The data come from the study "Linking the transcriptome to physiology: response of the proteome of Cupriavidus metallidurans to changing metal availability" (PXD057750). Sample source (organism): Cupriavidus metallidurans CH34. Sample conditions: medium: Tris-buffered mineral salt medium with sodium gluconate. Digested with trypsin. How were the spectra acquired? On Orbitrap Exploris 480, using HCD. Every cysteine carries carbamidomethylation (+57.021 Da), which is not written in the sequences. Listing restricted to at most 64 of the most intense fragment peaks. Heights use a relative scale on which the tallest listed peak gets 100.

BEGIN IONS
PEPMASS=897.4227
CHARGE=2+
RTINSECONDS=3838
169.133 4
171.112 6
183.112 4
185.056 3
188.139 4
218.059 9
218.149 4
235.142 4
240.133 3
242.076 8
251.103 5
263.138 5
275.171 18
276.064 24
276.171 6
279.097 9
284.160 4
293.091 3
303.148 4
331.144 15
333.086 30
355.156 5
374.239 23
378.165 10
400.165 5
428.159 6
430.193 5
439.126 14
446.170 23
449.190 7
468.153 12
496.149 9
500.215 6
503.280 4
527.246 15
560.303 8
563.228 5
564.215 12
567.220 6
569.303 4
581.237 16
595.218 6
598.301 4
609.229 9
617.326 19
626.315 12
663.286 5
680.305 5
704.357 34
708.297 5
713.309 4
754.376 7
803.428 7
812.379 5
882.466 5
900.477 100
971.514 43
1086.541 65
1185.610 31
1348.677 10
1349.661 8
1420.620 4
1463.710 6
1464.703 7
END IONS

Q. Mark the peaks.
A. y2 at 218.149, y3 at 275.171, y4 at 374.239, y5 at 503.280, y6 at 560.303, y7 at 617.326, y8 at 704.357, y9 at 803.428, y10 at 900.477, y11 at 971.514, y12 at 1086.541, y13 at 1185.610, y14 at 1348.677, y15 at 1463.710, y16++ at 812.379, b2 at 171.112, b3 at 331.144, b4 at 446.170, b5 at 609.229, b6 at 708.297, b14 at 1420.620, y10-H2O at 882.466, b4-H2O at 428.159, a3 at 303.148, a5 at 581.237, a6 at 680.305, int. GC at 218.059, int. YV-CO at 235.142, int. DY-CO at 251.103, int. YV at 263.138, int. CD at 276.064, int. DY at 279.097, int. PVS at 284.160, int. GCD at 333.086, int. DYV at 378.165, int. CDY at 439.126, int. GCDY at 496.149, int. PVSGGE at 527.246, y15 isotope at 1464.703

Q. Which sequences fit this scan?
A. LGCDYVDAPVSGGEVGAK [0.99]

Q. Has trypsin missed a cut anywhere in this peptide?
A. None.

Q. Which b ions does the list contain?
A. b2, b3, b4, b5, b6 and b14.

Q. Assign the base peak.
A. The identity of the m/z 900.477 peak is y10: the last 10 residues (PVSGGEVGAK), charge 1+.